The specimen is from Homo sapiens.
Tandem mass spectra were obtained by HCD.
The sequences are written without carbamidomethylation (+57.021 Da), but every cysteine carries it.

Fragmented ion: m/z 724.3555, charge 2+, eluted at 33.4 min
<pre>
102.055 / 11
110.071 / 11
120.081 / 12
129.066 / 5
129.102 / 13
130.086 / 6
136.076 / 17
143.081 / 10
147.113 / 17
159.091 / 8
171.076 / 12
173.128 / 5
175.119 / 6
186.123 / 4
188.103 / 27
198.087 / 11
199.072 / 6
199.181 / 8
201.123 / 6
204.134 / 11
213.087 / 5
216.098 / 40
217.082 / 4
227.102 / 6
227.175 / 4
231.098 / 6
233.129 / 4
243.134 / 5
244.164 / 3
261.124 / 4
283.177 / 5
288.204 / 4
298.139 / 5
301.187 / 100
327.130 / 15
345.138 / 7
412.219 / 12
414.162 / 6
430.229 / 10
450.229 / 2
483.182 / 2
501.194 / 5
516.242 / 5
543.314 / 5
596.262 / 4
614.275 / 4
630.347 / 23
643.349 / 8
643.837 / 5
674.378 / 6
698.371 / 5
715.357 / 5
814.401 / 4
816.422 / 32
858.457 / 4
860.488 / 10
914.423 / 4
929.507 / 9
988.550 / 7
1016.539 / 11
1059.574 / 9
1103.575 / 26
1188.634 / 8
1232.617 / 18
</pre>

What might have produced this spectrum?
NTESSLWSLEPGK (very strong)

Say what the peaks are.
102.055 Imm-E; 129.102 y1-H2O; 130.086 y1-NH3; 147.113 y1; 159.091 Imm-W; 173.128 internal SL-CO; 186.123 y2-H2O; 188.103 a2; 198.087 b2-H2O; 199.072 b2-NH3; 201.123 internal SL; 204.134 y2; 213.087 internal TE-H2O; 216.098 b2; 217.082 internal ES; 227.102 internal EP; 231.098 internal TE; 243.134 internal LE; 283.177 y3-H2O; 301.187 y3; 327.130 b3-H2O; 345.138 b3; 412.219 y4-H2O; 414.162 b4-H2O; 430.229 y4; 501.194 b5-H2O; 516.242 internal WSLE; 543.314 y5; 614.275 b6-H2O; 630.347 y6; 715.357 prec-H2O(2+); 816.422 y7; 929.507 y8; 1016.539 y9; 1103.575 y10; 1232.617 y11